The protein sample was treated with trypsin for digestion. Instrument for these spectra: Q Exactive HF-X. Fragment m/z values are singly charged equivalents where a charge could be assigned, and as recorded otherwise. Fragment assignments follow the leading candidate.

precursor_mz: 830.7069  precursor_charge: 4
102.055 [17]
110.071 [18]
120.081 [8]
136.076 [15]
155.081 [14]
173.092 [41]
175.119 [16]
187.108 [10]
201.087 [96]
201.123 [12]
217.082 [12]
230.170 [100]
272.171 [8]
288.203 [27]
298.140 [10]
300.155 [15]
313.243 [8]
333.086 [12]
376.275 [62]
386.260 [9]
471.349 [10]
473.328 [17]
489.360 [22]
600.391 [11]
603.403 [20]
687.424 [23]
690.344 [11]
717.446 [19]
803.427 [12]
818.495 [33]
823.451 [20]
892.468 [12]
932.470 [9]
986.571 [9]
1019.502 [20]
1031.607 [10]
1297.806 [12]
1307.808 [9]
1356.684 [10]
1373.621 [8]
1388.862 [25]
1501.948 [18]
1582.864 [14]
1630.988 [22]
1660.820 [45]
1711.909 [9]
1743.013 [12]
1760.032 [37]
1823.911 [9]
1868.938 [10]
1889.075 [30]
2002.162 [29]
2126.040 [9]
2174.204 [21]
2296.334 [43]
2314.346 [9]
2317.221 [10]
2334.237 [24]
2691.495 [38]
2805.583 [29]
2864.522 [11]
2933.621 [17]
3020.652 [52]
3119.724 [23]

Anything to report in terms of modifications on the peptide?
Yes. To be listed: a TMT 6/10/11-plex tag on K7, carbamidomethylation on C8, a TMT 6/10/11-plex tag on K16 and a TMT 6/10/11-plex tag on K23.

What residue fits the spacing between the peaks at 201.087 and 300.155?
Delta = 99.068; match: valine (V) (residue mass 99.068).

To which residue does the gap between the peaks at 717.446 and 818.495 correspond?
The observed gap, 101.049, agrees with the residue mass of threonine (T), 101.048.

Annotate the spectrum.
376.275 → y1 +K[+229.1629]
489.360 → y2 +L
603.403 → y3 +N
717.446 → y4 +N
818.495 → y5 +T
1031.607 → y7 +NV
1388.862 → y8 +K[+229.1629]
1501.948 → y9 +L
1630.988 → y10 +E
1760.032 → y11 +E
1889.075 → y12 +E
2002.162 → y13 +L
2174.204 → y15 +GD
2334.237 → y16 +C[+57.0215]
2691.495 → y17 +K[+229.1629]
2933.621 → y19 +EL
3020.652 → y20 +S
3119.724 → y21 +V
201.087 → b2 +AE
300.155 → b3 +V
986.571 → b7
471.349 → y2-H2O
1743.013 → y11-NH3
2317.221 → y16-NH3
173.092 → a2
187.108 → internal VS
201.123 → internal VT
217.082 → internal SE
333.086 → internal C[+57.0215]GD
600.391 → internal ELK[+229.1629]
687.424 → internal SELK[+229.1629]
690.344 → internal K[+229.1629]C[+57.0215]GD
102.055 → imm E
230.170 → tag ion

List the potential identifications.
AEVSELK[+229.1629]C[+57.0215]GDLEEELK[+229.1629]NVTNNLK[+229.1629] (high, 99%)